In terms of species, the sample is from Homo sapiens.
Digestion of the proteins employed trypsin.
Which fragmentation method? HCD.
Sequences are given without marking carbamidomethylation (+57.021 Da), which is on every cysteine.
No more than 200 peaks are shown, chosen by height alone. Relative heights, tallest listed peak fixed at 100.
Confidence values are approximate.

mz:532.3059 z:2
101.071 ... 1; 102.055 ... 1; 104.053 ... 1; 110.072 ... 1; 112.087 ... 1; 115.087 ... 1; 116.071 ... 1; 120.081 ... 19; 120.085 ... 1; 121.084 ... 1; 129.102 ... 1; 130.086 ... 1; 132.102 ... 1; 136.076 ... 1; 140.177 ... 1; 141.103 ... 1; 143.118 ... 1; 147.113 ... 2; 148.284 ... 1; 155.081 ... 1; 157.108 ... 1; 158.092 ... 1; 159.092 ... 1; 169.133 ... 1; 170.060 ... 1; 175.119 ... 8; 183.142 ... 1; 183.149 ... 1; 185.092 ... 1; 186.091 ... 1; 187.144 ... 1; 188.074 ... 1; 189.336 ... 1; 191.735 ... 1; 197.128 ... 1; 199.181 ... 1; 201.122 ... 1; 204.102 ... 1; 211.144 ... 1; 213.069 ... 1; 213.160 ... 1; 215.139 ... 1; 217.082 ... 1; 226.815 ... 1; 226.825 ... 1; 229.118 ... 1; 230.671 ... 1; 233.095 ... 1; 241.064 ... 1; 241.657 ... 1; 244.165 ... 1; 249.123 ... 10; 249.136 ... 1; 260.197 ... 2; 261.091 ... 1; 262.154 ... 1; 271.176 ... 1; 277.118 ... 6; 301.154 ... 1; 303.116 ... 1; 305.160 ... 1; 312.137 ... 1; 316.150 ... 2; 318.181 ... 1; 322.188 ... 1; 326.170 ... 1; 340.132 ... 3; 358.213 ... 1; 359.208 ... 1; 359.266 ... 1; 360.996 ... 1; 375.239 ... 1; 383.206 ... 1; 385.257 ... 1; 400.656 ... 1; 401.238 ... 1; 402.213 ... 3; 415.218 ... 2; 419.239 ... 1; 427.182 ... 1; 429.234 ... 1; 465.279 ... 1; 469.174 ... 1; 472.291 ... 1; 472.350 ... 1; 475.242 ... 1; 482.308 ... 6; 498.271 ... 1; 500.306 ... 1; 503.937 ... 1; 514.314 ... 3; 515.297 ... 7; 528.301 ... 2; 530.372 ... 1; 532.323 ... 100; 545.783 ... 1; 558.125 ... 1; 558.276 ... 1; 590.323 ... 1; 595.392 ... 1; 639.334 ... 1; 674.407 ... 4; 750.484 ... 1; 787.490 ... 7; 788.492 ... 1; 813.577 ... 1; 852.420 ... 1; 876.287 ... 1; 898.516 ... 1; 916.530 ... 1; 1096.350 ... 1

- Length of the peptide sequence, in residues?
  9 residues long.

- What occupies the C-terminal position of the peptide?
  Lysine (K).

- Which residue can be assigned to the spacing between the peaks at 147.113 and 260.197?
  Gap of 113.084 observed, consistent with residue mass 113.084 for leucine or isoleucine (L/I).

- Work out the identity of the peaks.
  y1 +K 147.113 | y2 +I 260.197 | y3 +V 359.266 | y4 +I 472.350 | y6 +SD 674.407 | y7 +I 787.490 | y8 +E 916.530 | b2 +FE 277.118 | y1-H2O 129.102 | y1-NH3 130.086 | y8-H2O 898.516 | a2 249.123 | int. ISD 316.150 | int. SDIV 415.218 | int. ISDI 429.234 | immonium E 102.055 | immonium F 120.081 | immonium F iso1 121.084 | y7 iso1 788.492

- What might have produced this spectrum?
  FEISDIVIK 99%

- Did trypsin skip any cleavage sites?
  Missed cleavages: none.

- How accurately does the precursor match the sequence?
  Calculated m/z 532.3053 implies an error of +1.1 ppm.

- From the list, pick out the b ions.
  b2.